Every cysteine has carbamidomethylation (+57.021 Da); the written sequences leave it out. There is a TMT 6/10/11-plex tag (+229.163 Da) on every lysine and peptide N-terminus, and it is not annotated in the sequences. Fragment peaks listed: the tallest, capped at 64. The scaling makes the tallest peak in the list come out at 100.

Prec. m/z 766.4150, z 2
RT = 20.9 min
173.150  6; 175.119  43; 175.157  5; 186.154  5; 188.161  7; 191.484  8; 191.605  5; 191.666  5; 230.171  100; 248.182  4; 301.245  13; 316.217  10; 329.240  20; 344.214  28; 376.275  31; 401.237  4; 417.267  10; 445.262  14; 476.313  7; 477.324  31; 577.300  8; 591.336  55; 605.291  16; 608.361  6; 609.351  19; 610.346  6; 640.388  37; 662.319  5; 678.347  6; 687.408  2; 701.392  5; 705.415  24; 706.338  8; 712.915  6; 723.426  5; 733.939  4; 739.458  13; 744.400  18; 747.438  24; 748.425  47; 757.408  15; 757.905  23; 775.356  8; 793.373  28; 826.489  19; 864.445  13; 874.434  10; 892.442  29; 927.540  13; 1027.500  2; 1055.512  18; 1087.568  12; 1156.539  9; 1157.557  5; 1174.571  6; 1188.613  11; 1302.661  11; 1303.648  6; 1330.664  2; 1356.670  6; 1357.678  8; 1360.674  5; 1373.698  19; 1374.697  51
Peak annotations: 230.171 = intact tag, 640.388 = y3, 376.275 = y1, 477.324 = y2, 892.442 = b6, 344.214 = b1, 793.373 = b5, 757.905 = prec-NH3^2+, 826.489 = y5, 1055.512 = b7, 605.291 = b3, 757.408 = prec-H2O^2+, 445.262 = b2, 864.445 = a6, 927.540 = y6, 739.458 = y4, 1087.568 = y7, 1188.613 = y8, 316.217 = a1, 874.434 = b6-H2O, 417.267 = a2, 706.338 = b4, 775.356 = b5-H2O, 577.300 = a3, 678.347 = a4
Matches:
* NTCTSVYTK - 99%
Modifications: only the fixed ones | Formula: C60[13C]8H112N14[15N]2O21S | Theoretical neutral mass: 1530.8118 Da | Mass error: +2.4 ppm | Matched intensity: 51% | Source protein: DNA-dependent protein kinase catalytic subunit (PRKDC, P78527) | Species: Homo sapiens | Residues whose order the peaks leave open: none

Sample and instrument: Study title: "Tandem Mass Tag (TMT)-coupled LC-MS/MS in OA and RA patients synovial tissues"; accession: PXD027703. Sample origin: Homo sapiens. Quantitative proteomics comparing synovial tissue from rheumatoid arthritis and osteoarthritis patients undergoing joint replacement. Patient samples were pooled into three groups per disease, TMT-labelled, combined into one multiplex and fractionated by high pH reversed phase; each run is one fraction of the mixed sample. Sample details: run type: fraction series; material: synovial tissue; mixed groups: rheumatoid arthritis pools and osteoarthritis pools; extract: high pH reversed-phase peptide fraction. Digestion of the proteins employed trypsin. Instrument used: Q Exactive. Fragmentation used: HCD.